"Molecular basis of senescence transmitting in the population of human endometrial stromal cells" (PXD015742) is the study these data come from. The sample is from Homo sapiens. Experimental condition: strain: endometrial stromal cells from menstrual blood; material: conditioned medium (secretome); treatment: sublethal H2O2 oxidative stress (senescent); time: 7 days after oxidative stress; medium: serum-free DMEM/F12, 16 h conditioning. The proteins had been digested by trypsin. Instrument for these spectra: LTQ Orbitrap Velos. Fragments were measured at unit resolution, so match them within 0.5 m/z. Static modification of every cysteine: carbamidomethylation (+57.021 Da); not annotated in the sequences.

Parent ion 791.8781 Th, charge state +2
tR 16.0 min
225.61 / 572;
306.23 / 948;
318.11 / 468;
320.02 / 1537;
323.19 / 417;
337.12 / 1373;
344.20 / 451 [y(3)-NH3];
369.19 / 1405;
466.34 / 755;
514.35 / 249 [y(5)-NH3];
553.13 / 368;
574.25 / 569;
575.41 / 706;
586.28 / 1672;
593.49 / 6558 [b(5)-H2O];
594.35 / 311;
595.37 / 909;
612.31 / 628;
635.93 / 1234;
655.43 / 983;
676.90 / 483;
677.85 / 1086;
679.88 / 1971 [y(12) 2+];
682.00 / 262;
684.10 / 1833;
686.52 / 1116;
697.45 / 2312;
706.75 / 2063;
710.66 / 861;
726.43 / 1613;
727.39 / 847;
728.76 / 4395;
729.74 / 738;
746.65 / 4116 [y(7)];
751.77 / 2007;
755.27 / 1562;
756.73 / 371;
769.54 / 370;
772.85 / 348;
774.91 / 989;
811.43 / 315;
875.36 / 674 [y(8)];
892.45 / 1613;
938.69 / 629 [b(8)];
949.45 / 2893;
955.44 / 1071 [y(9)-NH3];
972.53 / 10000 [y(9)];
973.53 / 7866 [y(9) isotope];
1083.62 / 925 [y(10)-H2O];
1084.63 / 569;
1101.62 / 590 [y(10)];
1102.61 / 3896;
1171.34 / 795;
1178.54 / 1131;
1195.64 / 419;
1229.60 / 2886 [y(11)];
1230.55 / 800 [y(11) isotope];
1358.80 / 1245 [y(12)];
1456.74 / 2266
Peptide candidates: {"HSEKEPETNVAEGR": "99%"}
Mass error: +2.1 ppm
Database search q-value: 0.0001
Protein: Matrix-remodeling-associated protein 5 (MXRA5, Q9NR99)
Position in protein: 749-762
Organism: Homo sapiens
Residues the ladder does not order: H1-S2, N9-R14